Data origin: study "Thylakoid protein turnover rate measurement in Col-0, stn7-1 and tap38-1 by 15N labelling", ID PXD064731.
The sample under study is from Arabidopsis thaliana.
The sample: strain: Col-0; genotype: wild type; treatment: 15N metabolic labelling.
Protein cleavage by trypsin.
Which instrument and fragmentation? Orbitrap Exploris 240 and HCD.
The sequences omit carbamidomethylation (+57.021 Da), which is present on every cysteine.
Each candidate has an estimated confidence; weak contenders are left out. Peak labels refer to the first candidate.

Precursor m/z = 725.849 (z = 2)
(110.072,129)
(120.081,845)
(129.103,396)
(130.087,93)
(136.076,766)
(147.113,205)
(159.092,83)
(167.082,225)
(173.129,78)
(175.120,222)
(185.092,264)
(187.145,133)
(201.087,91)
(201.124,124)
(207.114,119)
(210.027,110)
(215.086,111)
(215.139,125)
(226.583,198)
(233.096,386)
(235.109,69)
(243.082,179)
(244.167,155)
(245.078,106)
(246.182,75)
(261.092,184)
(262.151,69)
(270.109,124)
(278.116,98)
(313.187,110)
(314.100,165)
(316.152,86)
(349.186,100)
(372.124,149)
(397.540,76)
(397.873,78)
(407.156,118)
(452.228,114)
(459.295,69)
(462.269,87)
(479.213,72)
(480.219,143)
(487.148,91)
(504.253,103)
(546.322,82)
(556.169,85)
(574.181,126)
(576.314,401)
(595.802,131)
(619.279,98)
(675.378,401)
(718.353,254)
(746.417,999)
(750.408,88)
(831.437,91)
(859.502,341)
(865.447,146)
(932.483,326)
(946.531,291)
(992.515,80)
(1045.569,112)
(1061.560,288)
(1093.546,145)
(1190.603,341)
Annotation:
y1: 175.120
y2: 262.151
y3: 349.186
y4: 462.269
y5: 576.314
y6: 675.378
y7: 746.417
y8: 859.502
y9: 946.531
y10: 1061.560
y11: 1190.603
y11²⁺: 595.802
b2: 261.092
b2-H2O: 243.082
b3-H2O: 372.124
b4-H2O: 487.148
b5-H2O: 574.181
a2: 233.096
internal DSI: 316.152
Plausible peptides:
1) EMEDSIAVNLSSR, high
Modifications: none
Backbone bonds with an ion: 11 of 12
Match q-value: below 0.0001
Probably mixed in: GGYEITIVDASNGR/2 at m/z 726.36, with b3 278.116, b4 407.156, y5 504.253, y6 619.279, y7 718.353, y8 831.437, y9 932.483, y10 1045.569